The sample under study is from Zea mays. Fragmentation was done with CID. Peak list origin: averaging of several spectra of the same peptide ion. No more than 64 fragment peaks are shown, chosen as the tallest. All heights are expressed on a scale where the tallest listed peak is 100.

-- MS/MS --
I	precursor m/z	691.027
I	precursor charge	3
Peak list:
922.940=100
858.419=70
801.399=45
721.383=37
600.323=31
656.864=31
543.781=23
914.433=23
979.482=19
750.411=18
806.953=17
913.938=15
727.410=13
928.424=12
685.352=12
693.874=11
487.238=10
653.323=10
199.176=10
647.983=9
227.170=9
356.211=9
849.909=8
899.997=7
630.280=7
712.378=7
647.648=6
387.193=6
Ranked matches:
1. LLENC(+57.02)ELLIMDALRPDR (99%)
PTMs: carbamidomethylation on C5
Molecular formula: C88H151N25O28S2
Theoretical neutral mass: 2070.0602 Da
Explained intensity: 84%
Backbone bonds with an ion: 11 of 16
Order not shown by the fragments: M10-D11, A12-R14, P15-R17
Matched peaks: 387.193 -> y3 | 727.410 -> y6 | 487.238 -> y8++ | 543.781 -> y9++ | 600.323 -> y10++ | 656.864 -> y11++ | 721.383 -> y12++ | 801.399 -> y13++ | 858.419 -> y14++ | 922.940 -> y15++ | 979.482 -> y16++ | 653.323 -> y16+++ | 227.170 -> b2 | 356.211 -> b3 | 630.280 -> b5 | 712.378 -> y12-H2O++ | 849.909 -> y14-NH3++ | 913.938 -> y15-H2O++ | 914.433 -> y15-NH3++ | 199.176 -> a2